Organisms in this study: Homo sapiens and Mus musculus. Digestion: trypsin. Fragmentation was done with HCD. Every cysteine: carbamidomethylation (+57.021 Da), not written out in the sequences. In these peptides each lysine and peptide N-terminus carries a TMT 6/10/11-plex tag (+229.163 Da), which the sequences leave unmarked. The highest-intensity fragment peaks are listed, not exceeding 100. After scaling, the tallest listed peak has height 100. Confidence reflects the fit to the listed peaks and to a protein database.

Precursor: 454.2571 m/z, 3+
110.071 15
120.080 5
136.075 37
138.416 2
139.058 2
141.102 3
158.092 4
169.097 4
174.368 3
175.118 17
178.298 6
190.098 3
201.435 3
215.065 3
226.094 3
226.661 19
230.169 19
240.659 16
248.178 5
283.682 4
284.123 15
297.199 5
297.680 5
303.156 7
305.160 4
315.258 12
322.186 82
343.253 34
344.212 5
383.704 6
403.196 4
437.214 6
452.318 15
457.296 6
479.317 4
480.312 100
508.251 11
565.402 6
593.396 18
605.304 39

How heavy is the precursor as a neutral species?
It is 1359.749 Da, since (m/z − 1.00728) × 3 gives that value.

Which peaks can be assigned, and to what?
175.12 -> y1; 322.19 -> y2; 437.21 -> y3; 508.25 -> y4; 605.30 -> y5; 303.16 -> y5 2+; 343.25 -> b1; 480.31 -> b2; 240.66 -> b2 2+; 593.40 -> b3; 297.20 -> b3 2+; 158.09 -> y1-NH3; 305.16 -> y2-NH3; 315.26 -> a1; 452.32 -> a2; 565.40 -> a3; 141.10 -> PA-CO internal; 169.10 -> PA internal; 284.12 -> PAD internal; 110.07 -> immonium H; 120.08 -> immonium F; 136.08 -> immonium Y; 230.17 -> intact tag

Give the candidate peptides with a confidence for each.
LHLYPADFR
Confidence in the match: very high, 99%

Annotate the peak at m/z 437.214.
The signal at m/z 437.214 is annotated y3: the last 3 residues (DFR), charge 1+.

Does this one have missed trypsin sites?
The peptide contains none.

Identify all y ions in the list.
y1, y2, y3, y4 and y5.

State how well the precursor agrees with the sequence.
Calculation gives m/z 454.2573, hence an error of -0.5 ppm.